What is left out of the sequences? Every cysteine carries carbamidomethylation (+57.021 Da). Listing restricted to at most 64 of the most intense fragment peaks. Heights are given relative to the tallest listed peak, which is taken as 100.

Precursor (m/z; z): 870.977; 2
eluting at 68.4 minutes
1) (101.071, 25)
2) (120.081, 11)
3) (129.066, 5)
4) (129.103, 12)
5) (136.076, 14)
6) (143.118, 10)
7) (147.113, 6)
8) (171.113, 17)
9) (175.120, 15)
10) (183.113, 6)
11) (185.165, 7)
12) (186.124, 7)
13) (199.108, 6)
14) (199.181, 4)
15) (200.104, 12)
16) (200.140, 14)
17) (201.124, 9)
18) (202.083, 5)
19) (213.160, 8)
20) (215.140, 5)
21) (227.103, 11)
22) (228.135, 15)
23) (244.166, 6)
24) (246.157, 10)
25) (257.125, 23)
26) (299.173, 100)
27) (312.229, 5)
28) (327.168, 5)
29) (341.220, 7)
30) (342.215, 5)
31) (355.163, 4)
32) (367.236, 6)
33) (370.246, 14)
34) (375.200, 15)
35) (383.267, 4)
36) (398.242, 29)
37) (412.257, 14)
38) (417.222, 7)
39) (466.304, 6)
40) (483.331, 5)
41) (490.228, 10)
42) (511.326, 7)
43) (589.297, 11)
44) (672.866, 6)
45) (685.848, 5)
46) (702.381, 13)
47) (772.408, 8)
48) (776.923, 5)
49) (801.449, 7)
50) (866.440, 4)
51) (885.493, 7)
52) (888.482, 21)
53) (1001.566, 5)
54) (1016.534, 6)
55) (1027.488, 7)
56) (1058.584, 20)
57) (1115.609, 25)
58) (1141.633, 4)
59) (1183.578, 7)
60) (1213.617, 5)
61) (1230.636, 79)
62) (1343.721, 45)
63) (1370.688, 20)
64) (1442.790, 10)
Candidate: VAQVLN(deam)GGLSVIVDEAR
Estimated confidence: very high, 99%
Theoretical neutral mass: 1739.9418 Da
Explained intensity: 73%
Bonds covered: 15 of 16
Observed mass: 1739.939 Da
Residues whose order the peaks leave open: V1-A2
Labelled peaks:
1) (101.071, 25) imm. Q
2) (120.081, 11) unassigned
3) (129.066, 5) unassigned
4) (129.103, 12) unassigned
5) (136.076, 14) unassigned
6) (143.118, 10) a2
7) (147.113, 6) unassigned
8) (171.113, 17) b2
9) (175.120, 15) y1
10) (183.113, 6) LS-H2O internal
11) (185.165, 7) VL-CO internal
12) (186.124, 7) unassigned
13) (199.108, 6) unassigned
14) (199.181, 4) unassigned
15) (200.104, 12) AQ internal
16) (200.140, 14) QV-CO internal
17) (201.124, 9) LS internal
18) (202.083, 5) unassigned
19) (213.160, 8) VL internal
20) (215.140, 5) unassigned
21) (227.103, 11) unassigned
22) (228.135, 15) QV internal
23) (244.166, 6) unassigned
24) (246.157, 10) y2
25) (257.125, 23) unassigned
26) (299.173, 100) b3
27) (312.229, 5) VIV internal
28) (327.168, 5) unassigned
29) (341.220, 7) QVL internal
30) (342.215, 5) unassigned
31) (355.163, 4) unassigned
32) (367.236, 6) unassigned
33) (370.246, 14) a4
34) (375.200, 15) y3
35) (383.267, 4) unassigned
36) (398.242, 29) b4
37) (412.257, 14) AQVL internal
38) (417.222, 7) unassigned
39) (466.304, 6) unassigned
40) (483.331, 5) a5
41) (490.228, 10) y4
42) (511.326, 7) b5
43) (589.297, 11) y5
44) (672.866, 6) unassigned
45) (685.848, 5) unassigned
46) (702.381, 13) y6
47) (772.408, 8) unassigned
48) (776.923, 5) y15-H2O 2+
49) (801.449, 7) y7
50) (866.440, 4) unassigned
51) (885.493, 7) unassigned
52) (888.482, 21) y8
53) (1001.566, 5) y9
54) (1016.534, 6) unassigned
55) (1027.488, 7) unassigned
56) (1058.584, 20) y10
57) (1115.609, 25) y11
58) (1141.633, 4) unassigned
59) (1183.578, 7) unassigned
60) (1213.617, 5) y12-NH3
61) (1230.636, 79) y12
62) (1343.721, 45) y13
63) (1370.688, 20) unassigned
64) (1442.790, 10) y14

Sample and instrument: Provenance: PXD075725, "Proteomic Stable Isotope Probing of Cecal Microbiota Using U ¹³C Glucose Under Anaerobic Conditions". Sample details: organism: mouse cecal microbiota; treatment: 100% U-13C glucose labelling; medium: deoxygenated M9 medium with 0.3 g/L sodium thioglycolate; setting: anaerobic incubation. Proteins were cut into peptides with trypsin. For these measurements the instrument was Orbitrap Fusion Lumos and fragmentation was done by HCD.